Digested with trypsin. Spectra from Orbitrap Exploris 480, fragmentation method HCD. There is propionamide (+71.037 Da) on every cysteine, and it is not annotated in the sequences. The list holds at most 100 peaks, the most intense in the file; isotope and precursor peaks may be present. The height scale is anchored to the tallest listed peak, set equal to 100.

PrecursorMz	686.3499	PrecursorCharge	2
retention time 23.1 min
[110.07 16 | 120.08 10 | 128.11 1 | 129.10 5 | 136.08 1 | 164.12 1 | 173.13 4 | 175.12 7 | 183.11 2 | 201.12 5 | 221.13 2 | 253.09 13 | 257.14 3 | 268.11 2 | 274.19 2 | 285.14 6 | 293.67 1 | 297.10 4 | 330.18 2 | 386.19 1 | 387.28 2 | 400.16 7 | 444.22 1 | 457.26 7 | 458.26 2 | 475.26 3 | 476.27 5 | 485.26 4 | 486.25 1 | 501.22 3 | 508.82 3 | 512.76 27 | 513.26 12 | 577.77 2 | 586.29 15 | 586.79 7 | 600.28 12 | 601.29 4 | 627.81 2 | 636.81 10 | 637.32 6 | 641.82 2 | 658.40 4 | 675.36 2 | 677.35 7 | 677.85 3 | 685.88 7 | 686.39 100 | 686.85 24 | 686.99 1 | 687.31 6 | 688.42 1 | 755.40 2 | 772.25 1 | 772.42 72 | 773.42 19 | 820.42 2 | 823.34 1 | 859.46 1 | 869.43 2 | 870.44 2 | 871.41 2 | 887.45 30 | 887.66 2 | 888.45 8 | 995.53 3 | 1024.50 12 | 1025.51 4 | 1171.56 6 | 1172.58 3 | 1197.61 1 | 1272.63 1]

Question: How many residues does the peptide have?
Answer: Residues: 11.

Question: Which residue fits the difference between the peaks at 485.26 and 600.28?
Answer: The gap equals 115.02 and corresponds to aspartate (D), which has a residue mass of 115.03.

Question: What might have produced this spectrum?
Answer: VTFHDPCNLVR, 0.99

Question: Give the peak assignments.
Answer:
imm(H)	110.07
imm(F)	120.08
a2	173.13
y1	175.12
b2-H2O	183.11
b2	201.12
internal-HD	253.09
internal-FH-CO	257.14
y2	274.19
internal-FH	285.14
b3-H2O	330.18
internal-TFH	386.19
y3	387.28
internal-FHD	400.16
y7++	444.22
a4	457.26
a4 isotope	458.26
b4	485.26
y8++	512.76
y8++ isotope	513.26
y9-NH3++	577.77
y9++	586.29
y9++ isotope	586.79
b5	600.28
y10-H2O++	627.81
y10++	636.81
y10++ isotope	637.32
y5	675.36
precursor-H2O++	677.35
precursor-H2O++ isotope	677.85
y6	772.42
y6 isotope	773.42
y7-H2O	869.43
y7-H2O isotope	870.44
y7	887.45
y7 isotope	888.45
y8	1024.50
y8 isotope	1025.51
y9	1171.56
y10	1272.63

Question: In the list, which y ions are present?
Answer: y1, y2, y3, y5, y6, y7, y8, y9 and y10.

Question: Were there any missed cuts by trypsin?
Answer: None present.

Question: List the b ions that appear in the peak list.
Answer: b2, b4 and b5.

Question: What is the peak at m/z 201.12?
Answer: The ion observed at m/z 201.12 is b2. It represents the first 2 residues (VT), charge 1+.